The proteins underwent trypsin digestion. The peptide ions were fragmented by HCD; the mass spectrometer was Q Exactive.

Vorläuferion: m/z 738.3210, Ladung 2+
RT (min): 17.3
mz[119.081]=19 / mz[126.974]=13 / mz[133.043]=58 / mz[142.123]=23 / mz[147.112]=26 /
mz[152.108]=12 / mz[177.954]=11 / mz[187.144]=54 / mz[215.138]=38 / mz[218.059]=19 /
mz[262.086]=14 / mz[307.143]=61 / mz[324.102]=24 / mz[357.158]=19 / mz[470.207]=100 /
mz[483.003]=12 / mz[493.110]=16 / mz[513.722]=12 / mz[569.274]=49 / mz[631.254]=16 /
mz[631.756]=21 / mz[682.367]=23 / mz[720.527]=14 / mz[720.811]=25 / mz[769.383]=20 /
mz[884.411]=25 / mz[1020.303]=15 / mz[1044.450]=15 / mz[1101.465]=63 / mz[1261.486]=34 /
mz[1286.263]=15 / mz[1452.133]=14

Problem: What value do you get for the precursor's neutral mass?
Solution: Result 1474.627 Da; calc: (m/z − 1.00728) × 2.

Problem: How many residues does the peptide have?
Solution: It contains 12 residues.

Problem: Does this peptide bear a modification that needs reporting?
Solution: Yes; carbamidomethylation on C3, carbamidomethylation on C5 and carbamidomethylation on C11.

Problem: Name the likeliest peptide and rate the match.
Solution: LTC(cam)GC(cam)DSLVYC(cam)K, firm

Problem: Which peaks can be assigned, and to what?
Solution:
  147.11 y1
  307.14 y2
  470.21 y3
  569.27 y4
  682.37 y5
  769.38 y6
  884.41 y7
  1044.45 y8
  1101.47 y9
  1261.49 y10
  631.25 y10(2+)
  215.14 b2
  513.72 y8-H2O(2+)
  357.16 b3-H2O
  187.14 a2
  218.06 C(cam)G internal
  262.09 TC(cam) internal
  324.10 YC(cam) internal
  133.04 immonium C(cam)
  631.76 y10(2+) iso1

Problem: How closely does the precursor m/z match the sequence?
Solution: By calculation the m/z is 738.3200, which means an error of +1.3 ppm.